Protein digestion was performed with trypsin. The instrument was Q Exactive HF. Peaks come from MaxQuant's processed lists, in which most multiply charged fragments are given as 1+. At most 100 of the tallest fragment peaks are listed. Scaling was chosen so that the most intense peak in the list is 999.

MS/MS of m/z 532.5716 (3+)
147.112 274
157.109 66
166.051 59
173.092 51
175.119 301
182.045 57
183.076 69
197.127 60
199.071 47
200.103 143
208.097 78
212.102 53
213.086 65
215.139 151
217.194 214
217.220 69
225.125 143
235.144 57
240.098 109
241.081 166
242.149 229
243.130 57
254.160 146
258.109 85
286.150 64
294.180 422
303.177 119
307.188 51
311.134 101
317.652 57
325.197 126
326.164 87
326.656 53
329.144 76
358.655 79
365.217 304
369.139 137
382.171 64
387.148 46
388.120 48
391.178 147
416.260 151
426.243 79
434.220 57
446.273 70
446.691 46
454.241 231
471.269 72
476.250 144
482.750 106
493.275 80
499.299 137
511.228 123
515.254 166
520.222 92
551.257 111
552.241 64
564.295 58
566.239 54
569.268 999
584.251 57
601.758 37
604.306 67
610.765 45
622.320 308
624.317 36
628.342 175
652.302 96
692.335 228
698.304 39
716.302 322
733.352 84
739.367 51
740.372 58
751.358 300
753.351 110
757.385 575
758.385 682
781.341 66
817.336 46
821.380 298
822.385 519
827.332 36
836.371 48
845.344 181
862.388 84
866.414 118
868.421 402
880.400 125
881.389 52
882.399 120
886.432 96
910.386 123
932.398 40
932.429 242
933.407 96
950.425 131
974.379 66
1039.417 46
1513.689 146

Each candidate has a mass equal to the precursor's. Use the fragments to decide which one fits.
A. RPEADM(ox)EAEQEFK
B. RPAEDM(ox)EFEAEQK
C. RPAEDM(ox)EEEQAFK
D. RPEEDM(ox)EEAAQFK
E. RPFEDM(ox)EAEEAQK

C

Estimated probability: 0.99
Assigned peaks: 147.112 y1 | 294.180 y2 | 365.217 y3 | 493.275 y4 | 622.320 y5 | 751.358 y6 | 880.400 y7 | 254.160 b2 | 325.197 b3 | 454.241 b4 | 569.268 b5 | 716.302 b6 | 358.655 b6++ | 845.344 b7 | 974.379 b8 | 476.250 y4-NH3 | 604.306 y5-H2O | 733.352 y6-H2O | 862.388 y7-H2O | 307.188 b3-H2O | 551.257 b5-H2O | 552.241 b5-NH3 | 652.302 b6-CH4SO | 781.341 b7-CH4SO | 827.332 b7-H2O | 910.386 b8-CH4SO | 426.243 a4 | 311.134 internal EQA-H2O | 329.144 internal EQA | 369.139 internal EEQ-H2O | 387.148 internal EEQ